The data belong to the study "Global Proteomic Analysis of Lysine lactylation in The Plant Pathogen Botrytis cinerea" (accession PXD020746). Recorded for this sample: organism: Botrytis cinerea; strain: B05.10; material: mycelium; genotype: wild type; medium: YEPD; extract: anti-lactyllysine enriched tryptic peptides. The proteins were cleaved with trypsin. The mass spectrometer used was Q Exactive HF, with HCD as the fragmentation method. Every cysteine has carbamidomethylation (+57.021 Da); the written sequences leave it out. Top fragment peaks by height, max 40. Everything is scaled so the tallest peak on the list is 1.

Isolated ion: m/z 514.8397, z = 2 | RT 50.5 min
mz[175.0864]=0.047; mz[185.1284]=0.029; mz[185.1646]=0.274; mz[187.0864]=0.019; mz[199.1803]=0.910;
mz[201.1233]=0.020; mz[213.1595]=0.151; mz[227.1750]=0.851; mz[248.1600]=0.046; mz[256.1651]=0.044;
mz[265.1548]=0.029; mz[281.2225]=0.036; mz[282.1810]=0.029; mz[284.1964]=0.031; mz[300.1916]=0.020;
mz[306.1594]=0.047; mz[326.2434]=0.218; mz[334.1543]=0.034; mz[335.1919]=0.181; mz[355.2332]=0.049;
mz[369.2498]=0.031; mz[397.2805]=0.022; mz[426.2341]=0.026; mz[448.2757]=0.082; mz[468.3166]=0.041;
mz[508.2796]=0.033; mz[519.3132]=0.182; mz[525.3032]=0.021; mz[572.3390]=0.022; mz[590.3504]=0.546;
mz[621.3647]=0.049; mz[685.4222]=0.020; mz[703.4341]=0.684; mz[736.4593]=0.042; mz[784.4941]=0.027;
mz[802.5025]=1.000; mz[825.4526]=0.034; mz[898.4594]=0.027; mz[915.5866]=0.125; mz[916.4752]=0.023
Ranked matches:
1) LLVLAALSTK (0.99)
PTMs: none
Elemental formula: C48H89N11O13
Theoretical neutral mass: 1027.6641 Da
Intensity explained: 91%
Cleavages seen: 8 of 9
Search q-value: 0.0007
Peak labels: 185.1284 = internal-LA, 185.1646 = internal-LV-CO, 199.1803 = a2, 201.1233 = internal-LS, 213.1595 = internal-LV, 227.1750 = b2, 248.1600 = y2, 256.1651 = internal-LAA, 284.1964 = internal-VLA, 326.2434 = b3, 335.1919 = y3, 355.2332 = internal-VLAA, 369.2498 = internal-LAAL, 397.2805 = internal-LVLA, 448.2757 = y4, 519.3132 = y5, 572.3390 = y6-H2O, 590.3504 = y6, 685.4222 = y7-H2O, 703.4341 = y7, 784.4941 = y8-H2O, 802.5025 = y8, 915.5866 = y9